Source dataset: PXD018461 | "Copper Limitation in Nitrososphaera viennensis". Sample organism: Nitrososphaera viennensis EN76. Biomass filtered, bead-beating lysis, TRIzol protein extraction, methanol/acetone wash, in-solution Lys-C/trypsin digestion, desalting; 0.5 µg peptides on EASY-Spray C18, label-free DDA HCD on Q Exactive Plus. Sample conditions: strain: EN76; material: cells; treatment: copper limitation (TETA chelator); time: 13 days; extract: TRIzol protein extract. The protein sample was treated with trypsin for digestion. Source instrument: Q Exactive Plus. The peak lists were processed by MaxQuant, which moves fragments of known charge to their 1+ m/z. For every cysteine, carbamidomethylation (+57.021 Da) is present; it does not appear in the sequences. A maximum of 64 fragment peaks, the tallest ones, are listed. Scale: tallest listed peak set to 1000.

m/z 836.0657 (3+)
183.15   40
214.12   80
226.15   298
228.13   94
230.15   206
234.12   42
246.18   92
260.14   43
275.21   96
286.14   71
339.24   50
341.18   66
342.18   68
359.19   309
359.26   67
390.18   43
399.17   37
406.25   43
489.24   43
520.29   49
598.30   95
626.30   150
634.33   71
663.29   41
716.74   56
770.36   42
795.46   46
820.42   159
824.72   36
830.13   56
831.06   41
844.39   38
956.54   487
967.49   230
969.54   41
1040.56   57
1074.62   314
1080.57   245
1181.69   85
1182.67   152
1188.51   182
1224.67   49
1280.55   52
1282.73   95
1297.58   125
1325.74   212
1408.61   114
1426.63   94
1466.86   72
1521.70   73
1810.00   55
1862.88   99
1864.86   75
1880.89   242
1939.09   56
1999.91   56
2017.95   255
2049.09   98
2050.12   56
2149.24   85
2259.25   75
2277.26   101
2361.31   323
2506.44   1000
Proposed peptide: GAVNFHGGGYNNHTLFWNNMKK
Confidence in the match: confident, 99%
Mods: none
Elemental formula: C113H160N34O30S
Matched intensity: 32%
Cleavages seen: 13 of 21
Protein: Superoxide dismutase (sodA, A0A060HP82)
Residues whose order the peaks leave open: G1-V3, G7-N12
Annotated peaks:
2017.95	y17
1080.57	y8
1880.89	y16
967.49	y7
1188.51	b12
820.42	y6
626.30	b6
1408.61	b14-H2O
1862.88	y16-H2O
275.21	y2
228.13	b3
1426.63	b14
1521.70	b15-H2O
634.33	y5
342.18	b4
1999.91	y17-H2O
520.29	y4
390.18	b9-H2O++
406.25	y3
489.24	b5
770.36	b15++
663.29	b13++
399.17	internal NFH